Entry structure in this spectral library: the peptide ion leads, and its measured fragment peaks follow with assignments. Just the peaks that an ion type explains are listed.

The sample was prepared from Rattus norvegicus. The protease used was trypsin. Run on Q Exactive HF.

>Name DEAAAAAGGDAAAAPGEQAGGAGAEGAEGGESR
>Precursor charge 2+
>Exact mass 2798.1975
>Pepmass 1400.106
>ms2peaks
245.0768   0.05 [b2]; 262.1510   0.07 [y2]; 285.1557   0.04 [internal-AAAA]; 316.1139   0.13 [b3]; 387.1510   0.09 [b4]; 458.1879   0.12 [b5]; 505.2363   0.12 [y5]; 511.2150   0.05 [b6-18]; 529.2253   0.14 [b6]; 600.2622   0.09 [b7]
634.2789   0.05 [y6]; 762.3373   0.18 [y8]; 811.3206   0.04 [b10-18]; 829.3322   0.08 [b10]; 882.3588   0.06 [b11-18]; 891.3796   0.06 [y9]; 900.3686   0.10 [b11]; 971.4056   0.08 [b12]; 1019.4388   0.14 [y11]; 1042.4451   0.04 [b13]
1090.4760   0.04 [y12]; 1147.4971   0.06 [y13]; 1204.5184   0.17 [y14]; 1275.5560   0.11 [y15]; 1403.6143   0.08 [y16]; 1589.6818   0.05 [y18]; 1668.7109   0.09 [y19-18]; 1686.7305   1.00 [y19]; 1757.7676   0.24 [y20]; 1828.8037   0.13 [y21]
1899.8448   0.06 [y22]; 1970.8794   0.04 [y23]
Estimated probability: 0.99